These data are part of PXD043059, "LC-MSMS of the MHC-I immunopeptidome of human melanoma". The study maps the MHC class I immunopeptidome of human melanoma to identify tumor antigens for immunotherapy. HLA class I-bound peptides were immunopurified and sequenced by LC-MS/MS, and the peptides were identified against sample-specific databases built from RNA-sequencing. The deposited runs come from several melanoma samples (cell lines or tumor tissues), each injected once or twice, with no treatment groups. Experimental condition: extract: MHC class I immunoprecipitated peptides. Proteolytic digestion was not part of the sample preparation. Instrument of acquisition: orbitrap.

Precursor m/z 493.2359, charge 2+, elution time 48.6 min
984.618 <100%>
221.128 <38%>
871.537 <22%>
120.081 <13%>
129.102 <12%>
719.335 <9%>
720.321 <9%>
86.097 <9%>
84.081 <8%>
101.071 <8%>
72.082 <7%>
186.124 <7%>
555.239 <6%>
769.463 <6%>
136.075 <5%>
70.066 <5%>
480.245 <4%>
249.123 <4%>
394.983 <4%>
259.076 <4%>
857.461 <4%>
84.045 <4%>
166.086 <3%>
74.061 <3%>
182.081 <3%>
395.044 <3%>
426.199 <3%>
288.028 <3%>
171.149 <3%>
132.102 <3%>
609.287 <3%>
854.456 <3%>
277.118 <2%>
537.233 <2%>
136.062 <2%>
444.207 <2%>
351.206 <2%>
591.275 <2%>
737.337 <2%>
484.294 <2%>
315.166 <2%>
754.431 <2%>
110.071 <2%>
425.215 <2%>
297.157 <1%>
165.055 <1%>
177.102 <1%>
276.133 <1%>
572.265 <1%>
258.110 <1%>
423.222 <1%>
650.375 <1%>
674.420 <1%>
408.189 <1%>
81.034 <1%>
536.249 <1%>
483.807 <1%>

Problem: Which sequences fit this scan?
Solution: TFQEGKEF (confidence 99%)

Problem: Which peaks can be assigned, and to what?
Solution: 221.128 -> a2+, 120.081 -> immonium F, 719.335 -> y6-H2O+, 720.321 -> y6-NH3+, 84.081 -> immonium K-NH3, 101.071 -> immonium Q, 480.245 -> y4+, 249.123 -> b2+, 84.045 -> immonium E-H2O, 166.086 -> y1+, 74.061 -> a1+, 609.287 -> y5+, 277.118 -> y2-H2O+, 444.207 -> EGKE internal, 591.275 -> y5-H2O+, 737.337 -> y6+, 315.166 -> EGK internal, 297.157 -> EGK-H2O internal, 423.222 -> y3+

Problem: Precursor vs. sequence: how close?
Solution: The error is +2.0 ppm, given a calculated m/z of 493.2349.

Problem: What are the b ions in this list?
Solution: b2.